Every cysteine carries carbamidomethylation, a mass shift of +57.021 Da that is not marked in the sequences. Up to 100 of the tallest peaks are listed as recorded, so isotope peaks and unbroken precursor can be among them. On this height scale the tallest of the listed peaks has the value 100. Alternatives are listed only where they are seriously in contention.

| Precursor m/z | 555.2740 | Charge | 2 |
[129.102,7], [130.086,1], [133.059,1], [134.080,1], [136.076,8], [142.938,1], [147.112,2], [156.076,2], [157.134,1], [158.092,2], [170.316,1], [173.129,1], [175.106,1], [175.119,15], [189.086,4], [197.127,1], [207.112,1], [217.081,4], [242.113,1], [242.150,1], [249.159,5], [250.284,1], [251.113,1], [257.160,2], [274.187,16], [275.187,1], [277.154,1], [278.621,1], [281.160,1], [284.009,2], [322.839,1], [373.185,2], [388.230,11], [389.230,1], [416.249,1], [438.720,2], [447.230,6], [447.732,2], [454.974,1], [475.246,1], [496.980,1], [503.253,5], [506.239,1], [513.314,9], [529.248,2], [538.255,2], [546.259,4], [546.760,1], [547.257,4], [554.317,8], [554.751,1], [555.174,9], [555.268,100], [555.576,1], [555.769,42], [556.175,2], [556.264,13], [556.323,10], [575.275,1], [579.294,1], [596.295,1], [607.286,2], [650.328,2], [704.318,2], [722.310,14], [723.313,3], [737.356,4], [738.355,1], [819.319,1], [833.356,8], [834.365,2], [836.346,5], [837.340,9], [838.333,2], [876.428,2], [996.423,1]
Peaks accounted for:
175.119 y1 +R
274.187 y2 +V
388.230 y3 +N
503.253 y4 +D
650.328 y5 +F
737.356 y6 +S
447.230 y7++ +R
217.081 b2 +SE
373.185 b3 +R
607.286 b5 +SF
722.310 b6 +D
836.346 b7 +N
158.092 y1-NH3
257.160 y2-NH3
876.428 y7-NH3
438.720 y7-NH3++
819.319 b7-NH3
189.086 a2
546.259 precursor-H2O++
555.268 precursor++
506.239 RSFD internal
389.230 y3 iso1
447.732 y7++ iso1
546.760 precursor-H2O++ iso1
555.769 precursor++ iso1
723.313 b6 iso1
738.355 y6 iso1
Candidate peptides:
1. SERSFDNVR (0.99)
Molecular formula: C45H72N16O17
Backbone bonds with an ion: 7 of 8
Observed mass: 1108.533 Da

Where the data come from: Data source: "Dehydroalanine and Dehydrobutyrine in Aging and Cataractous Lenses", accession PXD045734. Species: Homo sapiens. Conditions of this sample: material: lens fiber cells; extract: urea-insoluble fraction; lens region: outer nucleus. The proteins had been digested by trypsin. Note that the data were acquired on Q Exactive with HCD fragmentation.